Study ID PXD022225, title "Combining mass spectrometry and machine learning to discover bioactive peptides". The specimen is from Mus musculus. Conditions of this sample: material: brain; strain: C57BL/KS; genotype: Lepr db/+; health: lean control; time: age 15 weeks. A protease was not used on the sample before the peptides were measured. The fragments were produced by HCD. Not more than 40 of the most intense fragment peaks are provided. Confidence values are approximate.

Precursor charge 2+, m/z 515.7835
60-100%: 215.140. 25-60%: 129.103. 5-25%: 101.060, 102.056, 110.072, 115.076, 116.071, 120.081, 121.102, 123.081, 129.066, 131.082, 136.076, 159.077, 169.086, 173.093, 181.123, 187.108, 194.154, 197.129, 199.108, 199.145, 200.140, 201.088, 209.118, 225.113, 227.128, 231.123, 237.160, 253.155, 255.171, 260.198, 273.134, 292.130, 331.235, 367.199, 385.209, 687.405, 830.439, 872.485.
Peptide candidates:
1) ASGQDLQAKL: 0.90
Modified residues: none | Formula: C43H75N13O16 | Monoisotopic mass: 1029.5455 Da | Error: +6.8 ppm | Matched intensity: 12% | Bonds covered: 4 of 9 | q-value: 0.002 | Taxon: Mus musculus | Neutral mass: 1029.552 Da
Peaks accounted for:
  131.082 a2
  159.077 b2
  260.198 y2
  331.235 y3
  687.405 y6
  872.485 y8